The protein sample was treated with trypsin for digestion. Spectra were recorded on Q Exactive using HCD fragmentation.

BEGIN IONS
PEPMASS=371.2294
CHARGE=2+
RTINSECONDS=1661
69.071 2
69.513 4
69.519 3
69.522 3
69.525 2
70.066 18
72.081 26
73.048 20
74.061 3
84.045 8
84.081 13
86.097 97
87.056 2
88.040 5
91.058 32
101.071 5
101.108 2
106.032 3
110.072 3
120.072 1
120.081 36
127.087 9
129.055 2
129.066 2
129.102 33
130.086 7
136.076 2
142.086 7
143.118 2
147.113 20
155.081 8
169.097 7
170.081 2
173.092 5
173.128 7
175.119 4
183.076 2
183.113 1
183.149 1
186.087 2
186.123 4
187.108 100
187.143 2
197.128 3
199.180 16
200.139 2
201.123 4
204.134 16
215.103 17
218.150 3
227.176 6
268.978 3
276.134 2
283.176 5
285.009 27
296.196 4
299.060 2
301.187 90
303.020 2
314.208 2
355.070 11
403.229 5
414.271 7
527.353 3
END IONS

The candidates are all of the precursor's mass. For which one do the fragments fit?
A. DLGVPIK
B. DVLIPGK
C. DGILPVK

B, peptide DVLIPGK. b and y ions with a match: 1 for A, 6 for B and 1 for C.

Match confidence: 98%
Assigned peaks:
70.066 P immonium
72.081 V immonium
84.081 K-NH3 immonium
86.097 L/I immonium
88.040 a1
101.108 K immonium
127.087 int(PG-CO)
129.102 y1-H2O
130.086 y1-NH3
147.113 y1
155.081 int(PG)
186.123 y2-H2O
187.108 a2
199.180 int(LI-CO)
204.134 y2
215.103 b2
227.176 int(LI)
283.176 y3-H2O
301.187 y3
414.271 y4
527.353 y5